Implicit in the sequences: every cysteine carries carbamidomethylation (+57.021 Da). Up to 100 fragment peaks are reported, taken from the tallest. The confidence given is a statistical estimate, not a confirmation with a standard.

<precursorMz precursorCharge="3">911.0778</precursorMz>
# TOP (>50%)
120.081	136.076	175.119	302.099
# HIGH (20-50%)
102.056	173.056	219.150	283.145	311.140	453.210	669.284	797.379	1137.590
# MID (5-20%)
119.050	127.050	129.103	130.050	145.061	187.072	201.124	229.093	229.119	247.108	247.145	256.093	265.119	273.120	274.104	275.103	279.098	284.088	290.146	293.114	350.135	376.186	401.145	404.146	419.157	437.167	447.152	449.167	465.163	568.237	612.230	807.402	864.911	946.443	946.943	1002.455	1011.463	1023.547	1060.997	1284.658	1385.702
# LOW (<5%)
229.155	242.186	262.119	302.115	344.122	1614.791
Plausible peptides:
* DGEYFVEYDGGNTFNILKTDYDR (prob. 99%)
Mods: none
Formula: C122H171N29O43
Theoretical neutral mass: 2730.2086 Da
Share of listed intensity explained: 89%
Bonds covered: 17 of 22
Order not shown by the fragments: D1-G2, V6-E7, G10-N12
Ions assigned:
y1 175.119
y2 290.146
y3 453.210
y4 568.237
y5 669.284
y6 797.379
y8 1023.547
y9 1137.590
y10 1284.658
y11 1385.702
y14++ 807.402
y15++ 864.911
y16++ 946.443
b2 173.056
b3 302.099
b4 465.163
b5 612.230
y2-NH3 273.120
y17-NH3++ 1002.455
b3-H2O 284.088
b4-H2O 447.152
a2 145.061
a3 274.104
a4 437.167
int(GE) 187.072
int(VE-CO) 201.124
int(FV-CO) 219.150
int(GGN) 229.093
int(VE) 229.119
int(LK) 242.186
int(FV) 247.145
int(FN) 262.119
int(EY-CO) 265.119
int(EY-H2O) 275.103
int(YD) 279.098
int(YF-CO) 283.145
int(EY) 293.114
int(YF) 311.140
int(DGGN) 344.122
int(GEY) 350.135
int(FVE) 376.186
immonium E 102.056
immonium F 120.081
immonium Y 136.076
y16++ 13C 946.943

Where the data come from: The analysed material came from Rattus norvegicus. Recorded for this sample: method: nanoLC-MS/MS, data-dependent acquisition, label-free. Protein cleavage by trypsin.